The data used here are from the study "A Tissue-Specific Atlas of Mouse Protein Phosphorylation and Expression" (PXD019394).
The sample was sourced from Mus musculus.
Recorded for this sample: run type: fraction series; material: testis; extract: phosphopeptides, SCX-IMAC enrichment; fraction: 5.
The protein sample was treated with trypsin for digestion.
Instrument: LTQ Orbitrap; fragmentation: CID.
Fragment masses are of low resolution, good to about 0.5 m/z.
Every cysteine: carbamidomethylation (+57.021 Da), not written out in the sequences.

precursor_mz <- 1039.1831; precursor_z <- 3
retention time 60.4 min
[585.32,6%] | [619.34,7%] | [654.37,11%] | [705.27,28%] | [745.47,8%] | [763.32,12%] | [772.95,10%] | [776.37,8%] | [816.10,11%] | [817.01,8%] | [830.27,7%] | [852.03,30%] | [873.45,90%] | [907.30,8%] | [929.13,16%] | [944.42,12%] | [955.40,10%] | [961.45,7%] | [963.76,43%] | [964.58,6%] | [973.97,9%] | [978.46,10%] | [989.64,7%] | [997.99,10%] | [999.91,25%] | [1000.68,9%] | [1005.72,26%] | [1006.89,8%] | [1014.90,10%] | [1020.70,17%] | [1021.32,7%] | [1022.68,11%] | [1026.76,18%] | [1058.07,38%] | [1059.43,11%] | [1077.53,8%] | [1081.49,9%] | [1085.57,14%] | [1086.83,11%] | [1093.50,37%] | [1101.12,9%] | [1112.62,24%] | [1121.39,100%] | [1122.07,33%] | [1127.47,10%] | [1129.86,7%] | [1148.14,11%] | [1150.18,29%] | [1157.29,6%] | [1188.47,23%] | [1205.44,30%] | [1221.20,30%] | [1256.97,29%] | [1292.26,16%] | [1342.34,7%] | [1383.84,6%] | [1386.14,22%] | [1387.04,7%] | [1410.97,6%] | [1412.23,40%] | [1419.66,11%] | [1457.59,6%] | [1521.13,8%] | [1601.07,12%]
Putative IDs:
- [Carbamyl]-ATESTAAAAIAAELVSADKIEDAPAPSTSADK | uncertain, 40%
- none of these | uncertain, 60%
Precursor neutral mass: 3114.527 Da
Fragment matches:
- 705.27: y7
- 772.95: y15++
- 776.37: y8
- 852.03: y17++
- 873.45: y9
- 944.42: y10
- 1022.68: y20++
- 1058.07: y21++
- 1059.43: y11
- 1077.53: b22-H2O++
- 1086.83: b22++
- 1093.50: y22++
- 1122.07: b23++
- 1150.18: y23++
- 1188.47: y12
- 1221.20: y25++
- 1256.97: y26++
- 1292.26: y27++
- 1386.14: y29++